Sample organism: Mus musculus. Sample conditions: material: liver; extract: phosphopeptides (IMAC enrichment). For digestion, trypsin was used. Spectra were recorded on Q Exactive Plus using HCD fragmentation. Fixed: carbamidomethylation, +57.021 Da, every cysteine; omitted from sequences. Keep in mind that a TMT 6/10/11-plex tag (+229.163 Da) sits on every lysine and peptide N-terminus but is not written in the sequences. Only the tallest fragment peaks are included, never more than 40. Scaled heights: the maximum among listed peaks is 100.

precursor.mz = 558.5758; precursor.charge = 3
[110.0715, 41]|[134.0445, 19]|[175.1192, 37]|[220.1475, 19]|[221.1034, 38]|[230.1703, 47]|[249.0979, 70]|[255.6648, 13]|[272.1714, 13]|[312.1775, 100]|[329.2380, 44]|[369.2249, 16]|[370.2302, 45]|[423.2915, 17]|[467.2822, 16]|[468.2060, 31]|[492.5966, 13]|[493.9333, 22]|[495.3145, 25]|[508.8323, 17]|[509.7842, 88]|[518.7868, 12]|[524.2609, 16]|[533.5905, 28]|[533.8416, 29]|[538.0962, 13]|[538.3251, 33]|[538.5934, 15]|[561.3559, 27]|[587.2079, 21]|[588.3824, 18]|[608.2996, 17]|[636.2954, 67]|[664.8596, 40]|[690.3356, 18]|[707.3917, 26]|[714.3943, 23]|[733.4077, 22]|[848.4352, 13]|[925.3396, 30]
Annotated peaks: y1+ (134.04), y6+ (587.21), y10+ (925.34), b2+ (468.21), b4+ (636.30), b2-H3PO4+ (370.23), b3-H3PO4+ (467.28), a4+ (608.30), immonium H (110.07), tag ion (230.17)
Proposed peptide: AS[+79.9663]PALGSGHHDGSGD 0.85
Modifications: phosphorylation on S2
Chemical formula: C62[13C]4H102N20[15N]O28P
Precursor mass error: +0.6 ppm
Explained intensity: 28%
Cleavages seen: 5 of 14
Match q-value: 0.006
Observed mass: 1672.706 Da
Residues whose order the peaks leave open: A1-S2, P3-A4, G6-H9, H10-G14